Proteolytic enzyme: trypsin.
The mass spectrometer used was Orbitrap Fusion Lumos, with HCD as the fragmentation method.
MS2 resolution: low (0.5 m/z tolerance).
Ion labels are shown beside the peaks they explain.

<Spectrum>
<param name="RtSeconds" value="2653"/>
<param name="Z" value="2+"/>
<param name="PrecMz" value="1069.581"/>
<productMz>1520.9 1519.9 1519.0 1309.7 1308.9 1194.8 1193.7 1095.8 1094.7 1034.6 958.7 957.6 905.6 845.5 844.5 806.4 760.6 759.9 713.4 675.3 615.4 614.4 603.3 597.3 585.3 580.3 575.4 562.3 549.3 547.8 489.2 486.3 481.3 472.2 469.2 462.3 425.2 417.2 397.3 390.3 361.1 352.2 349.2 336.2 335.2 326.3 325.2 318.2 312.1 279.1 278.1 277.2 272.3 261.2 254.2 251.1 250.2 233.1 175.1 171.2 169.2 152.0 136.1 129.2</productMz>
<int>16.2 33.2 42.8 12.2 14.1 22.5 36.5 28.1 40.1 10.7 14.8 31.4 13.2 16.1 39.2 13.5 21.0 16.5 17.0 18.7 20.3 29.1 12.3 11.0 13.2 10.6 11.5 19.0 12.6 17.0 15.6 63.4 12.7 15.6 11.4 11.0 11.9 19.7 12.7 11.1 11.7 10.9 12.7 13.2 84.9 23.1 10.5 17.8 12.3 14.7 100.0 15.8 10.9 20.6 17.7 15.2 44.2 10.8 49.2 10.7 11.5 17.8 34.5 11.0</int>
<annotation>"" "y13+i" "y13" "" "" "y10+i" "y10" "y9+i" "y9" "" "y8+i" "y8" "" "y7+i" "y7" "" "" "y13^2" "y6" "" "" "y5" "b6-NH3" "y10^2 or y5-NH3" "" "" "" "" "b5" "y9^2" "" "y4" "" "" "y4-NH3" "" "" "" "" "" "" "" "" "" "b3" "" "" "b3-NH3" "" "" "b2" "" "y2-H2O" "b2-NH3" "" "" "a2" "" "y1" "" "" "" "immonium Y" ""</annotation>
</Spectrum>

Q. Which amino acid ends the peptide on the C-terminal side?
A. Arginine (R).

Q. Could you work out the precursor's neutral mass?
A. 2137.147 Da, where the mass equals 2 times (m/z − 1.00728).

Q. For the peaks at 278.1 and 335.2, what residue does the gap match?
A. Gap 57.1: glycine (G), residue mass 57.0.

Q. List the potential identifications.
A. NYGITAPIDVHLMVKPVDR
Reliability: 0.99

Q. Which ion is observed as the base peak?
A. The identity of the m/z 278.1 peak is b2: the first 2 residues (NY), charge 1+.

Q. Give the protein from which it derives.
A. Ribulose-phosphate 3-epimerase (rpe, P0AG09), residues 58 to 76.

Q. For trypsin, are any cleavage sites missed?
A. None.